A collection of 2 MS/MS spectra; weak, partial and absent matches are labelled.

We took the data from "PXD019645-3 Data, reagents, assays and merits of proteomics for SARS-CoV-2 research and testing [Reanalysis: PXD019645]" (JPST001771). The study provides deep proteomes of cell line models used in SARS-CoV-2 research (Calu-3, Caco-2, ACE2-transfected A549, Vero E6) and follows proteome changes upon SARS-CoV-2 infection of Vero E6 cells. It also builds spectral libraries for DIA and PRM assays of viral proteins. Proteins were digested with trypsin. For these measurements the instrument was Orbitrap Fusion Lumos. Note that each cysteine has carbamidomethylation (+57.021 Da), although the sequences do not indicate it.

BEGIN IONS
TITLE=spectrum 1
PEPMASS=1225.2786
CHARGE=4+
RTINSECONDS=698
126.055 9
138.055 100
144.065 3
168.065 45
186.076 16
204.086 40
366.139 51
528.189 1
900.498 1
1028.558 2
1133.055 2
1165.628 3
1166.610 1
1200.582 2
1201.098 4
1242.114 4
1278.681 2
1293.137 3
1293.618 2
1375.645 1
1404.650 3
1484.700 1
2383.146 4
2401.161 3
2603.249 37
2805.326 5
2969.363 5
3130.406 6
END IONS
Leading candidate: none found
Precursor neutral mass: 4897.085 Da

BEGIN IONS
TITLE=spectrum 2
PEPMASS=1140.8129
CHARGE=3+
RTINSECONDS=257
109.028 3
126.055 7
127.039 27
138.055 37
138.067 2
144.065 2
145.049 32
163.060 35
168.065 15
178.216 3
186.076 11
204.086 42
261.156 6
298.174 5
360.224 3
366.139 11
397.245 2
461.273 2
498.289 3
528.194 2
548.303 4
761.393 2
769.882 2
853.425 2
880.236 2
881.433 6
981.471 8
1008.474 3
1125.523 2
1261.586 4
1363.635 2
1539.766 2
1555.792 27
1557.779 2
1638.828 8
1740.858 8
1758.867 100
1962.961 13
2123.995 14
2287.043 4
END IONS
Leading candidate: SPIVTHCN[Glycan:HexNAc2Hex9]VSTVNK
ID confidence: good
Backbone bonds with an ion: 7 of 13
Precursor neutral mass: 3419.417 Da
Interpreted peaks:
  1758.867 Y1
  204.086 HexNAc oxonium
  138.055 HexNAc fragment oxonium
  1555.792 Y0
  168.065 HexNAc-2H2O oxonium
  2123.995 Y3
  186.076 HexNAc-H2O oxonium
  366.139 HexHexNAc oxonium
  981.471 Y2++
  261.156 y2
  298.174 b3
  548.303 y5
  1008.474 b9
  498.289 b5
  360.224 y3
  397.245 b4
  144.065 HexNAc fragment oxonium
  528.194 Hex2HexNAc oxonium
  461.273 y4